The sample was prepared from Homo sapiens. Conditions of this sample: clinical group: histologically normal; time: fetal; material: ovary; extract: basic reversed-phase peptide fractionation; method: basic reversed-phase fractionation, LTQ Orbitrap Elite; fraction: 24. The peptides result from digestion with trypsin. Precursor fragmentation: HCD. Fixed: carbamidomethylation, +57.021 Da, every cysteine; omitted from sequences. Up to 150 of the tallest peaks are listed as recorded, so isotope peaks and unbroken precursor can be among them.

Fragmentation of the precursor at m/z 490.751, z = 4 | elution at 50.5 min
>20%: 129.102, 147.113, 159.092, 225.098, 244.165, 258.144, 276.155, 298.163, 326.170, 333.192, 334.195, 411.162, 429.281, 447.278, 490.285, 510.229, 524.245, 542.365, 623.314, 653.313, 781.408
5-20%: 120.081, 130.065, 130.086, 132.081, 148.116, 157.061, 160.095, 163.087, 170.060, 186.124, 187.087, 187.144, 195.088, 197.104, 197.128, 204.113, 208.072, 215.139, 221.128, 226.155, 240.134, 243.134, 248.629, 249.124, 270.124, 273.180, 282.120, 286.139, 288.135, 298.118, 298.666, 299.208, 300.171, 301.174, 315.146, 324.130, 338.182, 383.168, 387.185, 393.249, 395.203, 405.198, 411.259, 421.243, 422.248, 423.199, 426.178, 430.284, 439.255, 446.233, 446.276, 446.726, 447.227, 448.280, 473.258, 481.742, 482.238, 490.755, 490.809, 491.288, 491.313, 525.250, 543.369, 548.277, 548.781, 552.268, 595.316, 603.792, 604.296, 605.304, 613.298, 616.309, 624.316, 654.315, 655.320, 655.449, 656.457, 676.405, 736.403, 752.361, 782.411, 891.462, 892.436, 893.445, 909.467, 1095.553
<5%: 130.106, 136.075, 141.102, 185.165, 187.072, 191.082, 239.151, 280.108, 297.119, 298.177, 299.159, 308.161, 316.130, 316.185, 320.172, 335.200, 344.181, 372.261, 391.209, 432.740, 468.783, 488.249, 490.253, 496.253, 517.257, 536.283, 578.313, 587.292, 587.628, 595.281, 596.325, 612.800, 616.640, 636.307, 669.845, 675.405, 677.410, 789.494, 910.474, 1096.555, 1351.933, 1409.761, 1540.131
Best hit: ISHGEVLEWQKTFEEK
How sure: 99%
Theoretical neutral mass: 1958.9738 Da
Matched intensity: 40%
Measured neutral mass: 1958.975 Da
Identified fragments: 159.092 imm(W); 129.102 y1-H2O; 623.314 b6; 147.113 y1; 524.245 b5; 653.313 y5; 781.408 y6; 258.144 y2-H2O; 276.155 y2; 411.162 SHGE internal; 130.086 y1-NH3; 160.095 imm(W) iso1; 909.467 y7; 552.268 y4; 624.316 b6 iso1; 892.436 y7-NH3; 595.316 a6; 603.792 y9-H2O²⁺; 782.411 y6 iso1; 387.185 y3-H2O; 395.203 b4; 654.315 y5 iso1; 338.182 b3; 525.250 b5 iso1; 548.277 y8²⁺; 148.116 y1 iso1; 446.726 y7-NH3²⁺; 120.081 imm(F); 324.130 HGE internal; 282.120 SHG internal; 286.139 GEV internal; 1095.553 y8; 613.298 y9²⁺ iso1; 616.309 y15³⁺; 405.198 y3; 893.445 y7-NH3 iso1; 446.233 y7-H2O²⁺; 423.199 HGEV internal; 604.296 y9-H2O²⁺ iso1; 736.403 b7; 548.781 y8²⁺ iso1; 447.227 y7-NH3²⁺ iso1; 655.320 y5 iso2; 891.462 y7-H2O; 612.800 y9²⁺; 910.474 y7 iso1; 320.172 b3-H2O; 1096.555 y8 iso1; 517.257 b9-H2O²⁺; 496.253 a5; 587.292 y14³⁺; 130.106 y1-H2O iso1; 616.640 y15³⁺ iso1; 587.628 y14³⁺ iso1; 391.209 y6²⁺; 596.325 a6 iso1